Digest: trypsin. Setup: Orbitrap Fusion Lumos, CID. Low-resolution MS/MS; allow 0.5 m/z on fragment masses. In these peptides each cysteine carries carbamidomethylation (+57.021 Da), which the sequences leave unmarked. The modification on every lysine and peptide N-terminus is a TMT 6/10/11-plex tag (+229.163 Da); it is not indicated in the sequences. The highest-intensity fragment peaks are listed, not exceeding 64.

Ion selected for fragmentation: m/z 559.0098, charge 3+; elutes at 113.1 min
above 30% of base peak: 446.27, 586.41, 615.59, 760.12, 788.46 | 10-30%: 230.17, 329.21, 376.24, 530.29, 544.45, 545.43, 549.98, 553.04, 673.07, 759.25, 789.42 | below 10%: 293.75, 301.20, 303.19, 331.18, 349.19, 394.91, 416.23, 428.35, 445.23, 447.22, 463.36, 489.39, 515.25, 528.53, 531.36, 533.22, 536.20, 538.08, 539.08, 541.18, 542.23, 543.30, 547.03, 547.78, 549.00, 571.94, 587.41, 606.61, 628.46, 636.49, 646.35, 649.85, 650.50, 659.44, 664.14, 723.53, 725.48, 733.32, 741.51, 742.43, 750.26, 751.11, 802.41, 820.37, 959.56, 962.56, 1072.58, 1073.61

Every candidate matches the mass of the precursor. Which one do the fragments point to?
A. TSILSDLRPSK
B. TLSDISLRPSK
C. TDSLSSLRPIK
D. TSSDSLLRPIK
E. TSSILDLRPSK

C; TDSLSSLRPIK.

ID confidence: high, 99%
Assigned peaks: [(376.24, "y1"), (489.39, "y2"), (586.41, "y3"), (571.94, "y8++"), (615.59, "y9++"), (673.07, "y10++"), (331.18, "b1"), (446.27, "b2"), (533.22, "b3"), (646.35, "b4"), (733.32, "b5"), (820.37, "b6"), (545.43, "b8++"), (650.50, "b10++"), (725.48, "y4-NH3"), (303.19, "a1"), (553.04, "prec-H2O+++"), (447.22, "b2 13C"), (587.41, "y3 13C")]